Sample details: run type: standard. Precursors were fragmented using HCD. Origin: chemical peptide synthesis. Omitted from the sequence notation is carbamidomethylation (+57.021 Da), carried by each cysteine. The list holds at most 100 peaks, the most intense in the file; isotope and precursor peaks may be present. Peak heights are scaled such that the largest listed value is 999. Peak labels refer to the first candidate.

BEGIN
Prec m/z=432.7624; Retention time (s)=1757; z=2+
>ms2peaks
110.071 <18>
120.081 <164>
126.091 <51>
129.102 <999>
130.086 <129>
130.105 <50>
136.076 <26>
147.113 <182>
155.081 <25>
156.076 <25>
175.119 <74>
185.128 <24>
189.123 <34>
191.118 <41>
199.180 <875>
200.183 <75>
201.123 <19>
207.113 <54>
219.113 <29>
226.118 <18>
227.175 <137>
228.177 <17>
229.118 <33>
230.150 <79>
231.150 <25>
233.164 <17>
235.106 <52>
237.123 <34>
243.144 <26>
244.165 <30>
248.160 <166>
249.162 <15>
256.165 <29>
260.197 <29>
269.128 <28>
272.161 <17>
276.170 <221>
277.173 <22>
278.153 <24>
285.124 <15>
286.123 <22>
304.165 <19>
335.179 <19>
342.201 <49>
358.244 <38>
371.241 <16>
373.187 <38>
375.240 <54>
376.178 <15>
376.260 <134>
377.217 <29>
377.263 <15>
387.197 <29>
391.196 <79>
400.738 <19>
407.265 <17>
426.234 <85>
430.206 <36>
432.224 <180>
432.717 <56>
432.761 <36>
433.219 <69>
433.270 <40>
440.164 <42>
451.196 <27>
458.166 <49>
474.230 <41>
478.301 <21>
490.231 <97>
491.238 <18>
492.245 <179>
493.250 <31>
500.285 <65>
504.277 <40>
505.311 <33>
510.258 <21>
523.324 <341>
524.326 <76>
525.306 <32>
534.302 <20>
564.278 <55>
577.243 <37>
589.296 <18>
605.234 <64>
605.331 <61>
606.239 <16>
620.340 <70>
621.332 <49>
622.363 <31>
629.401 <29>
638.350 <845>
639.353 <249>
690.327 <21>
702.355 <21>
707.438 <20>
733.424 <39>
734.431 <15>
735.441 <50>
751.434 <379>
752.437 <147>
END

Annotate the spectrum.
147.113 (y1), 248.160 (y2), 523.324 (y4), 638.350 (y5), 751.434 (y6), 227.175 (b2), 342.201 (b3), 129.102 (y1-H2O), 130.086 (y1-NH3), 230.150 (y2-H2O), 358.244 (y3-H2O), 505.311 (y4-H2O), 620.340 (y5-H2O), 733.424 (y6-H2O), 199.180 (a2), 432.761 (precursor++), 201.123 (int(LD-CO)), 229.118 (int(LD)), 276.170 (int(FK)), 377.217 (int(FKT)), 391.196 (int(DFK)), 492.245 (int(DFKT)), 504.277 (int(LDFK)), 120.081 (imm. F), 130.105 (y1-H2O isotope), 200.183 (a2 isotope), 228.177 (b2 isotope), 249.162 (y2 isotope), 277.173 (int(FK) isotope), 493.250 (int(DFKT) isotope), 524.326 (y4 isotope), 639.353 (y5 isotope), 734.431 (y6-H2O isotope), 752.437 (y6 isotope)

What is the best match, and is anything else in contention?
#1 LLDFKTK 0.99

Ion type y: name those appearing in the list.
y1, y2, y4, y5 and y6.

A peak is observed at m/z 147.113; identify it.
It is y1 at m/z 147.113: the last residue (K), charge 1+.

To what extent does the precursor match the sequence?
The theoretical value, m/z 432.7631, yields a relative error of -1.6 ppm.